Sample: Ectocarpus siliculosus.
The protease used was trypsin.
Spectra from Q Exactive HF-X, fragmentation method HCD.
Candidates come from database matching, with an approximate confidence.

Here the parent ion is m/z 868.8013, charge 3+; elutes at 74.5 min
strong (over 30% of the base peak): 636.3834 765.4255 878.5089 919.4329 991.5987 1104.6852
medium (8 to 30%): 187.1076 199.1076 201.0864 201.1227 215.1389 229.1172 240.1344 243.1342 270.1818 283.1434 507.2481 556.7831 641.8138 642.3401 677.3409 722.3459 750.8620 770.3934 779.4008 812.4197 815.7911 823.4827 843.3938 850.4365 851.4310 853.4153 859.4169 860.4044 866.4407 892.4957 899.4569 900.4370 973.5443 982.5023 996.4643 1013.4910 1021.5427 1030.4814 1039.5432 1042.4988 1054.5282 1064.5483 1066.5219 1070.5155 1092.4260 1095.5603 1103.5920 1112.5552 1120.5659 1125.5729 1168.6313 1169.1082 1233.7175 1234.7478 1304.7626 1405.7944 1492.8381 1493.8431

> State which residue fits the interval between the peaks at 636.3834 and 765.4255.
The gap is 129.0421, which matches glutamate (E), residue mass 129.0426.

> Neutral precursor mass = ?
Multiplying (m/z − 1.00728) by 3 gives a neutral mass of 2603.382 Da.

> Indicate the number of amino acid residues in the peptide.
Peptide length = 23 residues.

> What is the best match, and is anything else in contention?
VAVEKDQENVSTAELLLEGYLKR
Estimated confidence: near certain

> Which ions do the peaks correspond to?
ion	m/z
y7	878.5089
y6	765.4255
y8	991.5987
y5	636.3834
y9	1104.6852
y10	1233.7175
b10	1112.5552
b14(2+)	750.8620
b9	1013.4910
y11	1304.7626
y19(2+)	1103.5920
b9(2+)	507.2481
y13 M+1	1493.8431
y13	1492.8381
VE-CO internal	201.1227
VE internal	229.1172
b8	899.4569
y12	1405.7944
b3	270.1818
b13-H2O(2+)	677.3409
y18(2+)	1039.5432
b10(2+)	556.7831
b6	642.3401
b9-NH3	996.4643
EL-CO internal	215.1389
EL internal	243.1342
AE internal	201.0864
VS internal	187.1076
b12-H2O(2+)	641.8138

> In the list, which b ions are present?
b3, b6, b8, b9, b10 and b14.

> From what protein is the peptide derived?
Uncharacterized protein (Esi_0071_0036, D7G625), residues 421 to 443.

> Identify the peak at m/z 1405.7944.
Assignment for m/z 1405.7944: y12, i.e. the last 12 residues (TAELLLEGYLKR), charge 1+.